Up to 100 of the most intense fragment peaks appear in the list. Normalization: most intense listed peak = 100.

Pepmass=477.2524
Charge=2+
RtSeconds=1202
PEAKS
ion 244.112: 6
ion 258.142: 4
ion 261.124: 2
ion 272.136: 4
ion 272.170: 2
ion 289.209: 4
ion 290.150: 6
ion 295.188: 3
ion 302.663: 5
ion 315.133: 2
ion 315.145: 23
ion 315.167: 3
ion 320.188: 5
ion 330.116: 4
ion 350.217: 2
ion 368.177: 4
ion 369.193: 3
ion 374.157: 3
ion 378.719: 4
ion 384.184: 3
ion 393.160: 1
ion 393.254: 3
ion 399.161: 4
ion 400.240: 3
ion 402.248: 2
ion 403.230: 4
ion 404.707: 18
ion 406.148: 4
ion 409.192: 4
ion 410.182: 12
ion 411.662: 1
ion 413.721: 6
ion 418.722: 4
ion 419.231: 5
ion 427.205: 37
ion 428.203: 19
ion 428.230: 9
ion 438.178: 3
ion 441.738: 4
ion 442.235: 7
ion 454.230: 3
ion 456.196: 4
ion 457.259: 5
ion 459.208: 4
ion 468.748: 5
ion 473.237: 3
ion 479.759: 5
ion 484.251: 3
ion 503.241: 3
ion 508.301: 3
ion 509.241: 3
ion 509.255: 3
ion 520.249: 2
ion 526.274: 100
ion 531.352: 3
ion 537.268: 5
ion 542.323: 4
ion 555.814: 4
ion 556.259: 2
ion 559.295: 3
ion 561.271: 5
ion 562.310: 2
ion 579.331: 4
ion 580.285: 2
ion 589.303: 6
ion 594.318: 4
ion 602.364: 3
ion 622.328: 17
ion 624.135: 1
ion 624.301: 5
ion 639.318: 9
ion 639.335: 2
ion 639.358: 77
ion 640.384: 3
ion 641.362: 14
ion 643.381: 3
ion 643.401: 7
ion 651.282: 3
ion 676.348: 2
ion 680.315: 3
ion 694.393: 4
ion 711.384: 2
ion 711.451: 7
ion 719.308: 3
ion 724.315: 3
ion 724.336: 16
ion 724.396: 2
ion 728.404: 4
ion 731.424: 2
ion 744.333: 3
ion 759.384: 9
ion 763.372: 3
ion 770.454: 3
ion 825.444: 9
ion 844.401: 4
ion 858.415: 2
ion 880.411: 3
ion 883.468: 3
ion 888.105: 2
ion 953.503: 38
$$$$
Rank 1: AGWLVHDR (prob. 0.99)
Calculated mass: 952.4879 Da
Share of listed intensity explained: 53%
Bonds covered: 6 of 7
Taxon: Brucella abortus
Observed mass: 952.490 Da
Order not shown by the fragments: D7-R8
Fragment ions: 290.150 [y(2)]; 427.205 [y(3)]; 526.274 [y(4)]; 639.358 [y(5)]; 320.188 [y(5)(2+)]; 825.444 [y(6)]; 441.738 [y(7)(2+)]; 315.145 [b(3)]; 428.230 [b(4)]; 272.136 [y(2)-H2O]; 409.192 [y(3)-H2O]; 410.182 [y(3)-NH3]; 509.241 [y(4)-NH3]; 622.328 [y(5)-NH3]; 404.707 [y(6)-NH3(2+)]; 953.503 [p]; 350.217 [int(LVH)]

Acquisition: Sample: Brucella abortus. Sample conditions: material: cell lysate; extract: Strep-tag affinity pull-down of MpcA (MagStrep XT beads). The protein sample was treated with trypsin for digestion. The measurements were made on timsTOF Pro.